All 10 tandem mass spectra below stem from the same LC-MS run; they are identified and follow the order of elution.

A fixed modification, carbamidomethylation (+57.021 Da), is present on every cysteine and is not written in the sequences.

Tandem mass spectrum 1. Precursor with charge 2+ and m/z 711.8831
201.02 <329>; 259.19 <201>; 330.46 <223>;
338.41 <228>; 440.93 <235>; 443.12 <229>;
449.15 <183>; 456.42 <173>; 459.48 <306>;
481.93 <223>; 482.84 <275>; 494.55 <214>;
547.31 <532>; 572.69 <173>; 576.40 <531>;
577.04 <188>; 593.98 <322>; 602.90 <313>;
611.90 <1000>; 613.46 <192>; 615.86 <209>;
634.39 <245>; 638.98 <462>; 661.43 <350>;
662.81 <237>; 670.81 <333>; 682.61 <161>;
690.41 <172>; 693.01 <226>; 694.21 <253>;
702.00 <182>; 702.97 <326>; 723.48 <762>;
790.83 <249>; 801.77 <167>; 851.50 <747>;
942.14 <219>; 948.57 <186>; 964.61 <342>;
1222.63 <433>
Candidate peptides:
1. TVEELKEQKYR, 99%
Chemical formula: C62H103N17O21
Theoretical neutral mass: 1421.7514 Da
Precursor error: +0.1 ppm
Cleavages seen: 7 of 10
Neutral mass: 1421.752 Da
Annotated peaks:
201.02  b2+
330.46  b3+
338.41  y2+
459.48  b4+
482.84  y7++
547.31  y8++
576.40  y4-H2O+
611.90  y9++
661.43  y10++
682.61  b6-H2O+
702.97  parent-H2O++
723.48  y5+
851.50  y6+
964.61  y7+
1222.63  y9+

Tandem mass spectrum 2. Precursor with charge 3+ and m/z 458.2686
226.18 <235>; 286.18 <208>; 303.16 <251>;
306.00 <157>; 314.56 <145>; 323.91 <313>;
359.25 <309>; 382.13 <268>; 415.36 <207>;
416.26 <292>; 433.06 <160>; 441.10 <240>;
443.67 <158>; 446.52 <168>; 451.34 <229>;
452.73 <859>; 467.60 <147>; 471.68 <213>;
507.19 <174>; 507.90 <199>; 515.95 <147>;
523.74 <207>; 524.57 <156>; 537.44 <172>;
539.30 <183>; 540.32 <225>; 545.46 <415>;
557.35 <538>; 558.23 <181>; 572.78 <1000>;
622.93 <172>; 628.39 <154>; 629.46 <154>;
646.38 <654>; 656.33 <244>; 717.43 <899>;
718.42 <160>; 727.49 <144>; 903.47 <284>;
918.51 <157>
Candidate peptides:
1. KNVQSVATELKR, 99%
Chemical formula: C58H105N19O19
Theoretical neutral mass: 1371.7834 Da
Precursor error: +0.4 ppm
Cleavages seen: 8 of 11
Neutral mass: 1371.784 Da
Annotated peaks:
286.18  y2-NH3+
303.16  y2+
323.91  y5++
359.25  y6++
416.26  y3+
539.30  b5-H2O+
545.46  y4+
557.35  b5+
558.23  b5+ 13C
622.93  y11++
628.39  y5-H2O+
646.38  y5+
656.33  b6+
717.43  y6+
718.42  y6+ 13C
727.49  b7+
903.47  y8+

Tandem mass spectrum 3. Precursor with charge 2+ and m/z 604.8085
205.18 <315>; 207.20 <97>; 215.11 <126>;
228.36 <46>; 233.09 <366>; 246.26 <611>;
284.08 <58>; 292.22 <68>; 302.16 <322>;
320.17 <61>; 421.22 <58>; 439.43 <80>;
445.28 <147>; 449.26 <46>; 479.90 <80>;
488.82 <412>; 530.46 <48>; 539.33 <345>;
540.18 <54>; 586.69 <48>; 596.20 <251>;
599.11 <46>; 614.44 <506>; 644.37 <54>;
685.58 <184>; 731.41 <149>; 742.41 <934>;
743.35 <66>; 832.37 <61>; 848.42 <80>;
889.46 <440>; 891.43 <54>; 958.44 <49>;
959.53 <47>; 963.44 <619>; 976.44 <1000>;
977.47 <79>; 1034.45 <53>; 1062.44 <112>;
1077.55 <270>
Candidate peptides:
1. MTSFGAPRDVK, 99%
Chemical formula: C52H85N15O16S
Theoretical neutral mass: 1207.6019 Da
Precursor error: +0.4 ppm
Cleavages seen: 9 of 10
Neutral mass: 1207.602 Da
Annotated peaks:
205.18  a2+
215.11  b2-H2O+
233.09  b2+
246.26  y2+
292.22  a3+
302.16  b3-H2O+
320.17  b3+
445.28  y8++
449.26  b4-H2O+
479.90  y9-H2O++
488.82  y9++
530.46  y10-H2O++
539.33  y10++
614.44  y5+
685.58  y6+
742.41  y7+
743.35  y7+ 13C
848.42  b8+
889.46  y8+
958.44  y9-H2O+
963.44  b9+
976.44  y9+
977.47  y9+ 13C
1034.45  a10+
1062.44  b10+
1077.55  y10+

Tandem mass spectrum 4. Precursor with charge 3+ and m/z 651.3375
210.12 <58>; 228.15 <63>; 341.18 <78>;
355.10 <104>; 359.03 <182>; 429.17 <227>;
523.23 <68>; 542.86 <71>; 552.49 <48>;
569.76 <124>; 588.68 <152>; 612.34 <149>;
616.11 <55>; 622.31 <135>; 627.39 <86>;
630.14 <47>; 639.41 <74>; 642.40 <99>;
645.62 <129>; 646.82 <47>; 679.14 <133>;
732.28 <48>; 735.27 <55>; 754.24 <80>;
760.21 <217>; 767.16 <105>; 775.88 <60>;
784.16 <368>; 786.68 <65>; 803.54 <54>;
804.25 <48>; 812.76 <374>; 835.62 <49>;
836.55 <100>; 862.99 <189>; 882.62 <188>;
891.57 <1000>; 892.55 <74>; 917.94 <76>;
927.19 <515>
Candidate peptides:
1. VAGTGPILGNTRHEESWK, 99%
Chemical formula: C85H134N26O27
Theoretical neutral mass: 1950.9912 Da
Precursor error: -0.3 ppm
Cleavages seen: 9 of 17
Neutral mass: 1950.991 Da
Annotated peaks:
210.12  b3-H2O+
228.15  b3+
523.23  y13+++
569.76  b12++ or y15-H2O+++
622.31  y10++
645.62  parent-H2O+++
679.14  y11++
735.27  y12++
767.16  b15++
784.16  y13++
803.54  y14-H2O++
812.76  y14++
862.99  y15++
882.62  y16-H2O++
891.57  y16++
917.94  y17-H2O++
927.19  y17++

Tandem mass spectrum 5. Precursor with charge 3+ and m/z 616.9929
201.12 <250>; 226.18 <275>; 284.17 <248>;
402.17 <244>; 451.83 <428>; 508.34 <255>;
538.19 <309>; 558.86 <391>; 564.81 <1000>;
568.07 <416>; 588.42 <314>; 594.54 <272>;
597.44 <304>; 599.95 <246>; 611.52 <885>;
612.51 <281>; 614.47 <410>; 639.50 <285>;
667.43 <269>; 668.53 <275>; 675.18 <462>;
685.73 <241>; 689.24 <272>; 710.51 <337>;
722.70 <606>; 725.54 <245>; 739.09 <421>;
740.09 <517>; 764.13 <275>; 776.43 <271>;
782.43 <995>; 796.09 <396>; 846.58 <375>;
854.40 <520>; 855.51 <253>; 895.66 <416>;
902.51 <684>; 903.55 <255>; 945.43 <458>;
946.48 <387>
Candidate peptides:
1. SAKDLFNKGYNFGFLK, 90%
Chemical formula: C88H129N21O23
Theoretical neutral mass: 1847.9570 Da
Precursor error: -0.1 ppm
Cleavages seen: 5 of 15
Neutral mass: 1847.957 Da
Annotated peaks:
402.17  b4+
594.54  y10++
725.54  y6+
776.43  b7+
945.43  y8+

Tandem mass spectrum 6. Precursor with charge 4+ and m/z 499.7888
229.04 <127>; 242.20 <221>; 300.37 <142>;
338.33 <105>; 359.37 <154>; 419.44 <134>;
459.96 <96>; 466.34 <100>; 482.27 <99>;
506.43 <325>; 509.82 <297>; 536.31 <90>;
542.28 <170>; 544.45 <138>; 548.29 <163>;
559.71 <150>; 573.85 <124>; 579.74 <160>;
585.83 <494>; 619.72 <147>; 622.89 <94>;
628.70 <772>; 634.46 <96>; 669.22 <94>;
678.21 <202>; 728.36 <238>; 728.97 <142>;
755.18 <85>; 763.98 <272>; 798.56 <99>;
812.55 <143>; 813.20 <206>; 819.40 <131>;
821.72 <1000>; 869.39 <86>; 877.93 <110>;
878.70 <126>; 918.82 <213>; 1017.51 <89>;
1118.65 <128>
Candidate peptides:
1. LGALDATVHTVVANKFAIR, 99%
Chemical formula: C90H150N26O25
Theoretical neutral mass: 1995.1265 Da
Precursor error: -0.2 ppm
Cleavages seen: 12 of 18
Neutral mass: 1995.126 Da
Annotated peaks:
242.20  b3+
359.37  y3+
419.44  y11+++
459.96  y8++
506.43  y4+
548.29  y15+++
559.71  y10++
585.83  y16+++
628.70  y11++ or y18+++
634.46  y5+
678.21  y12++
728.36  y13++
755.18  y14-H2O++
763.98  y14++
819.40  y7+ or b16++
821.72  y15++
877.93  y16++
918.82  y8+
1017.51  y9+
1118.65  y10+

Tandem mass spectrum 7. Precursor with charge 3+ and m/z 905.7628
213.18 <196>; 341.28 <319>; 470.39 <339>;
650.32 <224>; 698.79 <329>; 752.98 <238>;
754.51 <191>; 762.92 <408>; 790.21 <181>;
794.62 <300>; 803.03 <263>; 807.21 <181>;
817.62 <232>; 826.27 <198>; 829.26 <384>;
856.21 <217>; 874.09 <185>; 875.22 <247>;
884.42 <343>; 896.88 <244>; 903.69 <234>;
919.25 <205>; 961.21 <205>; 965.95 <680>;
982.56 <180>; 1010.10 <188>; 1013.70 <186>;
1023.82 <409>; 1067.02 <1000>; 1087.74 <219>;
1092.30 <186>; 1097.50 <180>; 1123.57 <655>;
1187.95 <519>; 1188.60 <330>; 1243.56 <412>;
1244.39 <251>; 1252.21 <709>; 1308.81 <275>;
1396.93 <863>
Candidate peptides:
1. VLQELSDYGWKPAGSYNCEELTR, 99%
Chemical formula: C119H179N31O40S
Theoretical neutral mass: 2714.2646 Da
Precursor error: +0.7 ppm
Cleavages seen: 12 of 22
Neutral mass: 2714.267 Da
Annotated peaks:
213.18  b2+
341.28  b3+
470.39  b4+
650.32  y11++
698.79  y12++
762.92  y13++
856.21  y14++
884.42  y15++
965.95  y16++
1023.82  y17++
1067.02  y18++
1123.57  y19++
1187.95  y20++
1252.21  y21++
1308.81  y22++
1396.93  y12+

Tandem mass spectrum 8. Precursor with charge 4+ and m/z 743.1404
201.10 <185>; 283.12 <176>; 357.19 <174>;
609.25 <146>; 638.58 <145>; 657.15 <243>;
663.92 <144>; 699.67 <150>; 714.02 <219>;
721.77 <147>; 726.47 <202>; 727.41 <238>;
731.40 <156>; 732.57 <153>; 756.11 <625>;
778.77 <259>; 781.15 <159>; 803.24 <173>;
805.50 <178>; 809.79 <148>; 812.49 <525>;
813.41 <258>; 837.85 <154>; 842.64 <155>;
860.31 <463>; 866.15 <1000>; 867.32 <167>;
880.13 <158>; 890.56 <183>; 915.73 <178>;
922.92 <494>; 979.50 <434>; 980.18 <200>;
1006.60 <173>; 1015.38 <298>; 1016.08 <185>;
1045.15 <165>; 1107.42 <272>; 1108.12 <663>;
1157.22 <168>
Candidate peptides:
1. ISSSPGQVGQANGYILEGKELDFYLRK, 90%
Chemical formula: C133H209N35O42
Theoretical neutral mass: 2968.5294 Da
Precursor error: +1.0 ppm
Cleavages seen: 11 of 26
Neutral mass: 2968.532 Da
Annotated peaks:
201.10  b2+
357.19  b4-H2O+
657.15  b7+
699.67  y11++
726.47  y5+
756.11  y12++ or b8+
812.49  y13++
842.64  b17-H2O++
866.15  y23+++
880.13  b18++
922.92  y15++
979.50  y16++
1015.38  y17++
1107.42  y19++
1157.22  y20++

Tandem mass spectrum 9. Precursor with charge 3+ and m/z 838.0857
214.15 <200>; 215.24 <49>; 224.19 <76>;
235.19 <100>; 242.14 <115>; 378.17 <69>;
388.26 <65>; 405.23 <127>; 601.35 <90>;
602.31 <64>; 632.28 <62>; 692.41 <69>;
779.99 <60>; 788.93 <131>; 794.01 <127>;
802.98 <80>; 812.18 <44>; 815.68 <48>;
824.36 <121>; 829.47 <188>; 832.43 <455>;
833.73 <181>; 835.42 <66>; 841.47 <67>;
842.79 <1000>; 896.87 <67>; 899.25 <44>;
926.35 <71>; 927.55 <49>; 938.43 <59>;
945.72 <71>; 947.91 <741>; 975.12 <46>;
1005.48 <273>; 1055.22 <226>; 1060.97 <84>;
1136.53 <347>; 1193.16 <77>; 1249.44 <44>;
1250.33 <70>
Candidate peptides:
1. QLYVDPIPHSLGHEYAPFWSR, 99%
Chemical formula: C119H166N30O31
Theoretical neutral mass: 2511.2335 Da
Precursor error: +0.7 ppm
Cleavages seen: 8 of 20
Neutral mass: 2511.235 Da
Annotated peaks:
214.15  a2+
224.19  b2-H2O+
242.14  b2+
388.26  b3-NH3+
405.23  b3+
601.35  b5-H2O+
692.41  y5+
794.01  y13++ or b14++
829.47  b7+
832.43  parent-H2O+++
833.73  y14-H2O++ or y14-NH3++
842.79  y14++
899.25  y15++
938.43  y16-H2O++
947.91  y16++
1005.48  y17++
1136.53  y19++
1249.44  y10+

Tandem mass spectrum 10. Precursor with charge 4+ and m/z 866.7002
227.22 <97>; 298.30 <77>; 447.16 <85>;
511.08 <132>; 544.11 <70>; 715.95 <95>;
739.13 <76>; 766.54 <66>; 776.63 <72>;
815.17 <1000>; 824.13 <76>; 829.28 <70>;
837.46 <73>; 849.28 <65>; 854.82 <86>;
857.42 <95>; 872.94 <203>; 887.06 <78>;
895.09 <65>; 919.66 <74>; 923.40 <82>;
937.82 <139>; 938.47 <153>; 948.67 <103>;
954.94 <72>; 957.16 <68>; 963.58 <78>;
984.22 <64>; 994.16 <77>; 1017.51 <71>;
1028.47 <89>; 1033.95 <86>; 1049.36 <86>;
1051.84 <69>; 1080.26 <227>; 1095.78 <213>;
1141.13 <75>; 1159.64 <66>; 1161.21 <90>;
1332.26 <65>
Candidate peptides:
1. LLDNVSVHGILLDSIMDPTVGDLDEWKEIAR, 90%
Chemical formula: C153H247N39O50S
Theoretical neutral mass: 3462.7705 Da
Precursor error: +0.4 ppm
Cleavages seen: 7 of 30
Neutral mass: 3462.772 Da
Annotated peaks:
227.22  b2+
715.95  y12++
739.13  b14++
766.54  y13++
815.17  y14++
937.82  y16++
1017.51  b19++
1028.47  y8-H2O+
1080.26  y29+++
1095.78  b21++ or y19++
1159.64  y9+

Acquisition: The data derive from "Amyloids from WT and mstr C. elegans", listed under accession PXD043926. The analysed material came from Caenorhabditis elegans. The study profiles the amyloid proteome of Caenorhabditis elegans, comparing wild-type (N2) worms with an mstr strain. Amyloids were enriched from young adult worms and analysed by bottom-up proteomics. Conditions of this sample: strain: N2; genotype: wild type; material: whole worms; time: young adult; extract: amyloid enrichment (water-recovered, NaCl-precipitated insoluble fraction). Digested with trypsin. Acquisition: HCD on Orbitrap Fusion Lumos. Fragments were measured at unit resolution, so match them within 0.5 m/z.